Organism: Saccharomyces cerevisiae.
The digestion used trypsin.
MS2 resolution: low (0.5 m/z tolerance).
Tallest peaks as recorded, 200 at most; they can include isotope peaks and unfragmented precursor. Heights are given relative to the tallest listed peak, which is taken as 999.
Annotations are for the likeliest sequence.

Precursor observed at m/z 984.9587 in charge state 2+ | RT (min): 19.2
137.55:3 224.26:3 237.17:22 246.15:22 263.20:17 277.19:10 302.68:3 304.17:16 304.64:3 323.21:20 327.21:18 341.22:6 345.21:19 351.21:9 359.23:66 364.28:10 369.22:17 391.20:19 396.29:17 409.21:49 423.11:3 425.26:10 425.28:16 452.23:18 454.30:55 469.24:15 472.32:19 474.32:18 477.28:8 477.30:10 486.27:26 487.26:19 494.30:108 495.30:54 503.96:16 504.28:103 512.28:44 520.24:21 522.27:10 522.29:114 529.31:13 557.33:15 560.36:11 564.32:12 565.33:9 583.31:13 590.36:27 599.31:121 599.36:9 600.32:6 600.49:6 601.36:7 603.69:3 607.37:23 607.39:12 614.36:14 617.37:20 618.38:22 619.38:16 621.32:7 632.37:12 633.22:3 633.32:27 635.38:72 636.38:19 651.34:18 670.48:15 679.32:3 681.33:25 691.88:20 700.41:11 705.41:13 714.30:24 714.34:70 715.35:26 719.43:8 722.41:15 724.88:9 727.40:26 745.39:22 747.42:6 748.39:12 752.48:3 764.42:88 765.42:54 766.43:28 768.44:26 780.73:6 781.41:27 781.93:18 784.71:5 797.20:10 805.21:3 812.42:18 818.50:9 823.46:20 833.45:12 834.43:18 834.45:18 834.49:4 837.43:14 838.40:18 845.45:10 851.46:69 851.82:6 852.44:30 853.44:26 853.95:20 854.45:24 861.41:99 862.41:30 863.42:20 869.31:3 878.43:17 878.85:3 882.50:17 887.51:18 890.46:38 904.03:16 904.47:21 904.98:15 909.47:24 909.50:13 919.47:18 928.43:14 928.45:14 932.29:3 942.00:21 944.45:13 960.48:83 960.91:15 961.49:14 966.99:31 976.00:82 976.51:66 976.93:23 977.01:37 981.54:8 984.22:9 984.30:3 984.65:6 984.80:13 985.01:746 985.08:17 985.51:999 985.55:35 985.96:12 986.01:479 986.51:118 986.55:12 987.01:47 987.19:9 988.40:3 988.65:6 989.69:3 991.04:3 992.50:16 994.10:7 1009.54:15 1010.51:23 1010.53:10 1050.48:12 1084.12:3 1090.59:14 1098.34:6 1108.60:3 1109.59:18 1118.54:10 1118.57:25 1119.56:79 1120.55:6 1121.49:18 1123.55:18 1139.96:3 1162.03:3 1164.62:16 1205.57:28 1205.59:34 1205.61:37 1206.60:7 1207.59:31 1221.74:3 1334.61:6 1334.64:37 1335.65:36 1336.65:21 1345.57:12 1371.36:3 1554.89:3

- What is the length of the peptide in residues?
  It has 18 residues.

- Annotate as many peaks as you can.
  y3 425.28
y4 512.28
y5 599.31
y6 714.34
y7 861.41
y8 960.48
y10 1118.57
y11 1205.61
y12 1334.64
b4 409.21
b5 522.29
b6 635.38
b7 764.42
b8 851.46
b10 1009.54
b11 1108.60
b3-H2O 304.17
b4-H2O 391.20
b5-H2O 504.28
b6-H2O 617.37
b7-NH3 747.42
b8-H2O 833.45
b9-H2O 890.46
b11-H2O 1090.59
a2 237.17
a6 607.37
a8 823.46
a10 981.54
a5 or y4-H2O 494.30
p-H2O^2+ 976.00
b6 M+1 636.38
y6 M+1 715.35
b7 M+1 765.42
y7 M+1 862.41
y11 M+1 1206.60
y12 M+1 1335.65

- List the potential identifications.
  - YTGSLLESGTVFDSSYSR (confidence 99%)